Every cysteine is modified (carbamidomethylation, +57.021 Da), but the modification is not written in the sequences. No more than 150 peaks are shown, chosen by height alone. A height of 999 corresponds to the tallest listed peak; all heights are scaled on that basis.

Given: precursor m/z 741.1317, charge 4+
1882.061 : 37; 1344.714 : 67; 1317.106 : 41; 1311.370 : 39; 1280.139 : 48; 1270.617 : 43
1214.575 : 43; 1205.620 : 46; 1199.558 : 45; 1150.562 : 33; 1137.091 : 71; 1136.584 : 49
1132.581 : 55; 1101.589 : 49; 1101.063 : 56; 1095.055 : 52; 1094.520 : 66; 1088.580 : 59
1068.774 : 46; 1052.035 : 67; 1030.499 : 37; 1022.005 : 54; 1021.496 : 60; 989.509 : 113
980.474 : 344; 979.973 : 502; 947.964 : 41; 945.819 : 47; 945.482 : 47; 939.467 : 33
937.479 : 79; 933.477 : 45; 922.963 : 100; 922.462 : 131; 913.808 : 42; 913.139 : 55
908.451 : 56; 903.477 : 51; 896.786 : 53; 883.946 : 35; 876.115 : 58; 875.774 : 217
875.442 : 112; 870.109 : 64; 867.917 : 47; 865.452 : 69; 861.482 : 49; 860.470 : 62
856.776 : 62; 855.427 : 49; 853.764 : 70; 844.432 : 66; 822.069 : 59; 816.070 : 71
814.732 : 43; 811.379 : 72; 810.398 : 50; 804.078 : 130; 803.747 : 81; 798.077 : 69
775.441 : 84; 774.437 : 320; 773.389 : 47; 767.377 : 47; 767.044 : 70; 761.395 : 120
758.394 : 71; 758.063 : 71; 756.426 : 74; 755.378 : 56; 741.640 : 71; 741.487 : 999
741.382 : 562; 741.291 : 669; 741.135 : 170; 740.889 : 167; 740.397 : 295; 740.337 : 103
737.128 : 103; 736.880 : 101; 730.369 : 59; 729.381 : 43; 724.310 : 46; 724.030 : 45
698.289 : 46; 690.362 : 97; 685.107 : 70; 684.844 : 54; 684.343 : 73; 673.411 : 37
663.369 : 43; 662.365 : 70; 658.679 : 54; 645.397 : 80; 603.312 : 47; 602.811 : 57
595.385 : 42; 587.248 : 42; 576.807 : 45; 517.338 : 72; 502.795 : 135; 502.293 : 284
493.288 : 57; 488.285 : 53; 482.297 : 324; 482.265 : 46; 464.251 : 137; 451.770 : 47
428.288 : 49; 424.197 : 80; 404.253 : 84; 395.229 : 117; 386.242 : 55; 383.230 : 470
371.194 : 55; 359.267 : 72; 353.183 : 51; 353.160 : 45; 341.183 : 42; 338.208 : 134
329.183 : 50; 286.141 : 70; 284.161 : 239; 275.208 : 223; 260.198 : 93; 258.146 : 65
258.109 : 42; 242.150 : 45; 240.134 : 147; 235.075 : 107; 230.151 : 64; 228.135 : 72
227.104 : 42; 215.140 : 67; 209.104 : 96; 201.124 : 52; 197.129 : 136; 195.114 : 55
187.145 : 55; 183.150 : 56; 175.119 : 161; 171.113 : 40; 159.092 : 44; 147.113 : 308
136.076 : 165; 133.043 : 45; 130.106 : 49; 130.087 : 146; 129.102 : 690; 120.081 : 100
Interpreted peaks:
ion	m/z
imm. F	120.081
y1-H2O	129.102
y1-NH3	130.087
y1-H2O iso1	130.106
y1	147.113
int LG	171.113
a2	197.129
int AH	209.104
int TK	230.151
int KE-H2O	240.134
int QI	242.150
int EQ	258.109
int KE	258.146
y2	275.208
int LGSA	329.183
b3	338.208
int GSAH	353.160
int EQI-H2O	353.183
int EQI	371.194
y3-H2O	386.242
b4	395.229
y3	404.253
y7++	451.770
b5-H2O	464.251
b5	482.265
y8-H2O++	493.288
y8++	502.293
y8++ iso1	502.795
y4	517.338
y5	645.397
a7	662.365
a7 iso1	663.369
y24++++	685.107
b7	690.362
p-NH3++++	736.880
p-NH3++++ iso1	737.128
p++++	741.135
p++++ iso1	741.382
p++++ iso2	741.640
y6-H2O	756.426
y19+++	758.063
y19+++ iso1	758.394
b8	761.395
y6	774.437
y6 iso1	775.441
y20+++	803.747
y20+++ iso1	804.078
y14-NH3++	855.427
b9	860.470
y23+++	875.442
y23+++ iso1	875.774
y23+++ iso2	876.115
y24+++	913.139
b17++	922.462
b17++ iso1	922.963
y15++	937.479
b18++	979.973
b18++ iso1	980.474
b10	989.509
b19-H2O++	1021.496
b19-H2O++ iso1	1022.005
b19++	1030.499
b11	1088.580
y18++	1101.063
y9-NH3	1101.589
y19++	1136.584
y19++ iso1	1137.091
b21-NH3++	1150.562
b22-NH3++	1214.575
b23-H2O++	1270.617
Candidates, best first:
1) (pyro)-QLLGSAHAVEVFHREADDTKEQIEKK 0.99
Monoisotopic mass: 2960.4992 Da
Intensity explained: 53%
Bonds covered: 19 of 25
Species: Homo sapiens
Observed mass: 2960.498 Da
Stretches of unproven order: Q1-L2, F12-D17

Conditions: This one is from Homo sapiens. Sample conditions: clinical group: histologically normal; time: fetal; material: liver; extract: basic reversed-phase peptide fractionation; method: basic reversed-phase fractionation, LTQ Orbitrap Elite; fraction: 09. The proteins underwent trypsin digestion. Peptides were fragmented with HCD.